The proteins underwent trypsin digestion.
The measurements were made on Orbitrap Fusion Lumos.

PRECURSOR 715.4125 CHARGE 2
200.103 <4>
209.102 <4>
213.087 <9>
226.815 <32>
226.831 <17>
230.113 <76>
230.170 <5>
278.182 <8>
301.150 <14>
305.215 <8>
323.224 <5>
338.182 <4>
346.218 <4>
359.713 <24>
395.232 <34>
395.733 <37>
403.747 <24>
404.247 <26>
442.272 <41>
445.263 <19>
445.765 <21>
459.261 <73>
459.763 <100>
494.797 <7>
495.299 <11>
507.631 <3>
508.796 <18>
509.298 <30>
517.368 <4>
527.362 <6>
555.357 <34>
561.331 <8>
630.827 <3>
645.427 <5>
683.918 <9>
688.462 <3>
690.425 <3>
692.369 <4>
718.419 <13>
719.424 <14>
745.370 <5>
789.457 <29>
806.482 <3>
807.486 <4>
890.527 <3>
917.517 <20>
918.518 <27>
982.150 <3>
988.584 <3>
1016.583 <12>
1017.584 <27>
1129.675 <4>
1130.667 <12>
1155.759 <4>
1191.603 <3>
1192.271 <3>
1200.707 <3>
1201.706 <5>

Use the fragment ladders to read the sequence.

Charge 2+ and m/z 715.4125 put the neutral mass of the precursor at 1428.810 Da.

The b ions, taken from the N-terminus, build up from a proton (1.007):
b1 442.272: +441.265 = H with the terminal +304.21
b2 555.357: +113.085 = L/I
b3 718.419: +163.062 = Y
b4 789.457: +71.038 = A
b5 917.517: +128.060 = Q
b6 1016.583: +99.066 = V
b7 1129.675: +113.092 = L/I
b8 1200.707: +71.032 = A
Interval from the last b ion to the full peptide (MH+ less H2O): 211.10 = a gap (could be N + P, in either order)

Reading, N- to C-terminus: [+304.2071]-HLYAQVLA[211.10 Da] (unresolved stretches are given as masses). Each L may be isoleucine.

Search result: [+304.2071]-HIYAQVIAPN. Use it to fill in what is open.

PN weighs 211.096, for the gap of 211.10.
Peptide mass: 1428.805 Da (calculated).

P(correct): 99%
Ions assigned: y2-NH3 = 213.087, y2 = 230.113, y3 = 301.150, whole tag = 305.215, b1 = 442.272, b5^2 = 459.261, b6^2 = 508.796, a2 = 527.362, b2 = 555.357, a3 = 690.425, b3 = 718.419, b4 = 789.457, b5 = 917.517, a6 = 988.584, b6 = 1016.583, b7 = 1129.675, b8 = 1200.707, b8 M+1 = 1201.706